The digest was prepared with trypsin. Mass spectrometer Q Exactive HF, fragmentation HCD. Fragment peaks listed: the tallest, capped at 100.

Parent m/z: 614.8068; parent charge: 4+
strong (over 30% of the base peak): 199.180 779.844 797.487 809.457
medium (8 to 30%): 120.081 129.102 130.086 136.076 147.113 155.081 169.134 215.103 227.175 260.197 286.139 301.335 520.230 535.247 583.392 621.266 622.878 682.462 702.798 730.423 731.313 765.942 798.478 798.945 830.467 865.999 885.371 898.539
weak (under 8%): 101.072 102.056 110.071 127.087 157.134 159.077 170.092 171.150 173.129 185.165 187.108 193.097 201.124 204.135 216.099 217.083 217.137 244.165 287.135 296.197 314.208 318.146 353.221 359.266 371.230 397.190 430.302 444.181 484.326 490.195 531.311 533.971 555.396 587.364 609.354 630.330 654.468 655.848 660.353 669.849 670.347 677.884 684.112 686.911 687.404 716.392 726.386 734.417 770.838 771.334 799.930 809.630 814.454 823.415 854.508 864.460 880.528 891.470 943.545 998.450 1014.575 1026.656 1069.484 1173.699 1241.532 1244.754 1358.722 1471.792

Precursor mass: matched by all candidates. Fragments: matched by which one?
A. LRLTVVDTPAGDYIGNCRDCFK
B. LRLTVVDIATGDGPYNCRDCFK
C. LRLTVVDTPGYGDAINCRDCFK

Answer: C (LRLTVVDTPGYGDAINCRDCFK).

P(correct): 0.99
Fragment matches: F immonium (120.081), b2-NH3^2 (127.087), y1-H2O (129.102), y1-NH3 (130.086), Y immonium (136.076), y1 (147.113), LTV-H2O internal (296.197), LTV internal (314.208), PGY internal (318.146), y3 (397.190), b4 (484.326), PGYGD internal (490.195), y14^3 (520.230), y9^2 (535.247), a5 (555.396), b5 (583.392), y11^2 (621.266), a6 (654.468), b6 (682.462), y12^2 (702.798), y13^2 (731.313), y14-H2O^2 (770.838), y6 (771.334), y14^2 (779.844), b7 (797.487), b8-H2O (880.528), y7 (885.371), b8 (898.539), y8 (998.450), y9 (1069.484), y11 (1241.532)